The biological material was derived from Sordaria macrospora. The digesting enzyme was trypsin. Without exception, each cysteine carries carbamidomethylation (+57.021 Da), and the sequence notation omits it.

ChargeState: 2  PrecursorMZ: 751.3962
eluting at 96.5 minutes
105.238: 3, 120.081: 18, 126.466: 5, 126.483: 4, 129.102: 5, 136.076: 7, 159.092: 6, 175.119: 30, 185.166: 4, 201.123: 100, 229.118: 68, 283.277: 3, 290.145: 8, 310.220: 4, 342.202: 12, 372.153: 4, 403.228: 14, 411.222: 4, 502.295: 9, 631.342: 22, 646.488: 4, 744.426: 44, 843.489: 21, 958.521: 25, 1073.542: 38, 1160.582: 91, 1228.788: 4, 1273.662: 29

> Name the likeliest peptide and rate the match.
1. DLLSDDVLEVIDR	0.90

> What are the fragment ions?
y1	175.119
a2	201.123
b2	229.118
y2	290.145
b3	342.202
y3	403.228
b4-H2O	411.222
y4	502.295
y5	631.342
y6	744.426
y7	843.489
y8	958.521
y9	1073.542
y10	1160.582
y11	1273.662

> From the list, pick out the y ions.
y1, y2, y3, y4, y5, y6, y7, y8, y9, y10 and y11.

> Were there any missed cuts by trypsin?
No.